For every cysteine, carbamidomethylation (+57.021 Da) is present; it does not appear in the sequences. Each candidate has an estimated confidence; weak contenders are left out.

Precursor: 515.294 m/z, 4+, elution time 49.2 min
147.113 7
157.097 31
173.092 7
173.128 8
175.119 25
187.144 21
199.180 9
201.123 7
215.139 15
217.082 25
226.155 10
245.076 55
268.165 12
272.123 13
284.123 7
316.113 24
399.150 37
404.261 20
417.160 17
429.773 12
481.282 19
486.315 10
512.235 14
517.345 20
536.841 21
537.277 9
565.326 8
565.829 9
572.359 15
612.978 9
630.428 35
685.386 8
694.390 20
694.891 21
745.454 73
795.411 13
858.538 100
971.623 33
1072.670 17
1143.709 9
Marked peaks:
mz,ion
175.119,y1+
404.261,y3+
517.345,y4+
630.428,y5+
745.454,y6+
858.538,y7+
429.773,y7++
971.623,y8+
486.315,y8++
1072.670,y9+
536.841,y9++
1143.709,y10+
572.359,y10++
694.390,y12++
157.097,b1+
685.386,y12-H2O++
173.092,internal-AT
187.144,internal-TI-CO
215.139,internal-TI
217.082,internal-DE-CO
245.076,internal-DE
272.123,internal-GVD
316.113,internal-DEA
417.160,internal-DEAT
694.891,y12++ iso1
Suggested sequence: [+43.0058]-IMVKGVDEATIIDILTKR
ID confidence: firm, 99%
Mods: carbamylation on the N-terminus | Molecular formula: C90H160N24O28S | Monoisotopic mass: 2057.1555 Da | Matched intensity: 78% | Protein match: Annexin A1 (ANXA1, P04083) | Residues: 55-72 | Order taken from the database: M2-V6, D7-E8, T16-K17

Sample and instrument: Sample organism: Homo sapiens. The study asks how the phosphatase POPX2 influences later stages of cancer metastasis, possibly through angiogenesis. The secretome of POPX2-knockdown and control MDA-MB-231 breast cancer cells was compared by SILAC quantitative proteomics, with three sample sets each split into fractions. Experimental condition: strain: MDA-MB-231; material: conditioned medium (secretome); method: SILAC, Q Exactive. The peptide ions were fragmented by HCD.